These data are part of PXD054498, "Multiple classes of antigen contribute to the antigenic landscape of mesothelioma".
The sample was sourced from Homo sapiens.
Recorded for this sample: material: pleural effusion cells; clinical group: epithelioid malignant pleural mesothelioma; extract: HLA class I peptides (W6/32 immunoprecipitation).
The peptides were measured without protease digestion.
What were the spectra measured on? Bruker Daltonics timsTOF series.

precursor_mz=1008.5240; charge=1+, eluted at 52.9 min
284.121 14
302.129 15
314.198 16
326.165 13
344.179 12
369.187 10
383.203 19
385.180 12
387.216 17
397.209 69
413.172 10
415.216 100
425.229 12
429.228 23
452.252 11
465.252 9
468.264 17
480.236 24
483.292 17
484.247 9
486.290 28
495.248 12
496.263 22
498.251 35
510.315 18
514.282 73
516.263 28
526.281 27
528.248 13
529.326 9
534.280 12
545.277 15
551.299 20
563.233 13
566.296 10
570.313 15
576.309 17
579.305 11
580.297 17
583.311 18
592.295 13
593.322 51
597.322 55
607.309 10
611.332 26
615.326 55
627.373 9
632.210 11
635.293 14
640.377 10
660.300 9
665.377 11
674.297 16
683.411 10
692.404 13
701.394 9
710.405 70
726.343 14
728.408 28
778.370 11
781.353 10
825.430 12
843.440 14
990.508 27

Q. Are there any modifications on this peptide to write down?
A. No, there is none to report.

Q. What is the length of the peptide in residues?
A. 9 residues long.

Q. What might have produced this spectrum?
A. {"AETLVTLDF": "99%"}

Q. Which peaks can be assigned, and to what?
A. 302.129 b3, 326.165 internal ETL-H2O, 344.179 internal ETL, 387.216 a4, 397.209 b4-H2O, 415.216 b4, 429.228 internal VTLD, 486.290 a5, 495.248 y4, 496.263 b5-H2O, 514.282 b5, 576.309 y5-H2O, 597.322 b6-H2O, 615.326 b6, 710.405 b7-H2O, 728.408 b7, 825.430 b8-H2O, 843.440 b8, 990.508 parent-H2O

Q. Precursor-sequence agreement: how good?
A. With a calculated m/z of 1008.5248, the error comes to -0.8 ppm.

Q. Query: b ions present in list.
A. b3, b4, b5, b6, b7 and b8.